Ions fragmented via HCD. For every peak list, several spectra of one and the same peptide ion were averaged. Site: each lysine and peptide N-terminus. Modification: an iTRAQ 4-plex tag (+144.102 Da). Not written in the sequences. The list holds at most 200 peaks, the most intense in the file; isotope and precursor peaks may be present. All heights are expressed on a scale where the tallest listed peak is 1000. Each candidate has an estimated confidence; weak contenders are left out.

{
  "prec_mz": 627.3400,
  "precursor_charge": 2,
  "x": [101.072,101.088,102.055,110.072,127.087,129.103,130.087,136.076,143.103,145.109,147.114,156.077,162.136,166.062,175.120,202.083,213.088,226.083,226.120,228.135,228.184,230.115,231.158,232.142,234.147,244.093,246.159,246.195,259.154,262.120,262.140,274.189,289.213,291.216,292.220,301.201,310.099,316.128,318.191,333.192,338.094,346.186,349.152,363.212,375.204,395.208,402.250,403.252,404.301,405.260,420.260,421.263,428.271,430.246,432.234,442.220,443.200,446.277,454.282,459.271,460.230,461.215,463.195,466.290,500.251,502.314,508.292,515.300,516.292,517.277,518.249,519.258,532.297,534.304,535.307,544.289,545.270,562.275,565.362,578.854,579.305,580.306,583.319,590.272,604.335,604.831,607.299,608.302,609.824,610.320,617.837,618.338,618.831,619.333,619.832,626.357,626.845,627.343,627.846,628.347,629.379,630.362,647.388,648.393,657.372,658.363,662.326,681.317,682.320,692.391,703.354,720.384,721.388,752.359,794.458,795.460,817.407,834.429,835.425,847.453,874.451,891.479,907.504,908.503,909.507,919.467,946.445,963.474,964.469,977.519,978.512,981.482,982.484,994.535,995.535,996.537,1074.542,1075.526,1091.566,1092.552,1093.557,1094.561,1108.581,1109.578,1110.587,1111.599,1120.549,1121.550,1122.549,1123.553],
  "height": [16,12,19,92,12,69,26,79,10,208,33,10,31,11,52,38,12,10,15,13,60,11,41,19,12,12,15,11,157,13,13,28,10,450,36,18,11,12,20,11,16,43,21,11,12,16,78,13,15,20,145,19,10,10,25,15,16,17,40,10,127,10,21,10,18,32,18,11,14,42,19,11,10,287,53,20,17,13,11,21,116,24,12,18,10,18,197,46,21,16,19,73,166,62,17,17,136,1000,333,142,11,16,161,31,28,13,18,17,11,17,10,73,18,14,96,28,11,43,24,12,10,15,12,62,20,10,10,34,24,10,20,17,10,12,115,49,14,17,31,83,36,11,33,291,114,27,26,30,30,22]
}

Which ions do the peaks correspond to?
291.216 is y1+, 420.260 is y2+, 534.304 is y3+, 647.388 is y4+, 794.458 is y5+, 908.503 is y6+, 995.535 is y7+, 259.154 is b1+, 346.186 is b2+, 460.230 is b3+, 607.299 is b4+, 720.384 is b5+, 834.429 is b6+, 963.474 is b7+, 274.189 is y1-NH3+, 402.250 is y2-H2O+, 516.292 is y3-H2O+, 517.277 is y3-NH3+, 629.379 is y4-H2O+, 630.362 is y4-NH3+, 891.479 is y6-NH3+, 977.519 is y7-H2O+, 978.512 is y7-NH3+, 442.220 is b3-H2O+, 443.200 is b3-NH3+, 590.272 is b4-NH3+, 703.354 is b5-NH3+, 817.407 is b6-NH3+, 946.445 is b7-NH3+, 231.158 is a1+, 318.191 is a2+, 432.234 is a3+, 579.305 is a4+, 692.391 is a5+, 618.338 is precursor-H2O++, 618.831 is precursor-NH3++, 627.343 is precursor++, 202.083 is SN internal, 226.083 is NE-H2O internal, 228.135 is IN internal, 244.093 is NE internal, 262.120 is NF internal, 349.152 is SNF internal, 375.204 is NFI internal, 102.055 is imm(E), 145.109 is whole tag, 292.220 is y1+ 13C, 403.252 is y2-H2O+ 13C, 421.263 is y2+ 13C, 535.307 is y3+ 13C, 580.306 is a4+ 13C, 608.302 is b4+ 13C, 619.333 is precursor-NH3++ 13C, 619.832 is precursor-NH3++ 13C2, 627.846 is precursor++ 13C, 628.347 is precursor++ 13C2, 648.393 is y4+ 13C, 721.388 is b5+ 13C, 795.460 is y5+ 13C, 835.425 is b6+ 13C, 909.507 is y6+ 13C, 964.469 is b7+ 13C, 996.537 is y7+ 13C

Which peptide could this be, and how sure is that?
1) NSNFINEK (99%)